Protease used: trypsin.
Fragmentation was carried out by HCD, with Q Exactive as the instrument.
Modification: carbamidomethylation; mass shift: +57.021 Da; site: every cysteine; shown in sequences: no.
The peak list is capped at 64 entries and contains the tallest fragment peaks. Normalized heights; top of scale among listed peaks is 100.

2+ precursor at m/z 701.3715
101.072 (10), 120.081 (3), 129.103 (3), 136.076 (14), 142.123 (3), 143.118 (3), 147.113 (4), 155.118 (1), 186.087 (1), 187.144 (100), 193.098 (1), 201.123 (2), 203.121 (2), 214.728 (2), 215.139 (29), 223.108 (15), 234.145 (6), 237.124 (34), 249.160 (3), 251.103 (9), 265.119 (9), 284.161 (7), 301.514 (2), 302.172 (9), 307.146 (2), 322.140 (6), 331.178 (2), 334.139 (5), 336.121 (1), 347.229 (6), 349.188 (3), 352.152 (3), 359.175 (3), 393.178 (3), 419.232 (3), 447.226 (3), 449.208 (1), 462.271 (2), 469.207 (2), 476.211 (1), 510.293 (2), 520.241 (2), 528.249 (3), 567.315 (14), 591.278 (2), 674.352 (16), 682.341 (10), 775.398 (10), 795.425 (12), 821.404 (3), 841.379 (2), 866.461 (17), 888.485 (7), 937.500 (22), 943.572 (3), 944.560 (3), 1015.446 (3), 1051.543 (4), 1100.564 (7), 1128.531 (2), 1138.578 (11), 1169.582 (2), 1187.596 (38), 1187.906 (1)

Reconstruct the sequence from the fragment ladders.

The precursor ion at m/z 701.3715 carries charge 2+, so its neutral mass is 1400.728 Da.

y ladder (C-terminus first), start = water + proton (19.018):
y1 147.113: +128.095 = K
y2 234.145: +87.032 = S
y3 347.229: +113.084 = L/I
y4 510.293: +163.064 = Y
y5 567.315: +57.022 = G
y6 682.341: +115.026 = D
y7 795.425: +113.084 = L/I
y8 866.461: +71.036 = A
y9 937.500: +71.039 = A
y10 1100.564: +163.064 = Y
y11 1187.596: +87.032 = S
From the end of the y ladder to the whole peptide (MH+): 214.14 = possibly L/I + T (order not shown)

b fragments, read from the N-terminus, starting with one proton (1.007):
b2 215.139: +214.132 = possibly L/I + T (order not shown)
b3 302.172: +87.033 = S

Together the steps give <gap 214.132>SYAALDGYLSK, with each open stretch written as its mass. I and L are not distinguished.

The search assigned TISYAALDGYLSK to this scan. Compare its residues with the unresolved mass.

TI weighs 214.132, for the gap of 214.132.
Whole peptide: calculated 1400.719 Da, measured 1400.728.

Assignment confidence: 90%
Assigned peaks:
m/z 147.113: y1
m/z 234.145: y2
m/z 347.229: y3
m/z 510.293: y4
m/z 567.315: y5
m/z 682.341: y6
m/z 795.425: y7
m/z 866.461: y8
m/z 937.500: y9
m/z 1100.564: y10
m/z 1187.596: y11
m/z 215.139: b2
m/z 302.172: b3
m/z 129.103: y1-H2O
m/z 1169.582: y11-H2O
m/z 284.161: b3-H2O
m/z 447.226: b4-H2O
m/z 187.144: a2
m/z 201.123: IS internal
m/z 223.108: SY-CO internal
m/z 251.103: SY internal
m/z 322.140: SYA internal
m/z 336.121: DGY internal
m/z 393.178: SYAA internal
m/z 419.232: YAAL internal
m/z 136.076: imm. Y